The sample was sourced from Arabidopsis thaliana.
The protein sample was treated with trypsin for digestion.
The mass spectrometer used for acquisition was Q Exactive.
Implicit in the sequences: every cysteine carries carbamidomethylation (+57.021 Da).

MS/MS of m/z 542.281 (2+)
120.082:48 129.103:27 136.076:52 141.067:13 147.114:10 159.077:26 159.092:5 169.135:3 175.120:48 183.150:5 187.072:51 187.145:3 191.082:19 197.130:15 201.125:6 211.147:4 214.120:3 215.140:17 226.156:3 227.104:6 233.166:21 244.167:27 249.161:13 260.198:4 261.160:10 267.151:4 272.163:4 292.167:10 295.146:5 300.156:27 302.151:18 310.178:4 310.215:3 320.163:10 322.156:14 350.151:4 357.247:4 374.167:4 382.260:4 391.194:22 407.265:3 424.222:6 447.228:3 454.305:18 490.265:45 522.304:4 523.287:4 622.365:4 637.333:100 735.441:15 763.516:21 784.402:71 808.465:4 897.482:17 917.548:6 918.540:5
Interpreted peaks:
120.082: imm F
159.077: a(2)
175.120: y(1)
187.072: b(2)
201.125: internal-VT
233.166: internal-LF-CO
261.160: internal-LF
267.151: internal-FF-CO
272.163: a(3)
295.146: internal-FF
300.156: b(3)
374.167: y(3)-NH3
391.194: y(3)
447.228: b(4)
490.265: y(4)
637.333: y(5)
784.402: y(6)
897.482: y(7)
Peptide call: GELFFVTDR
Conf.: near certain
Modifications: none
Molecular formula: C50H74N12O15
Monoisotopic mass: 1082.5397 Da
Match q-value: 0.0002
Observed mass: 1082.547 Da
Residues whose order the peaks leave open: G1-E2, T7-D8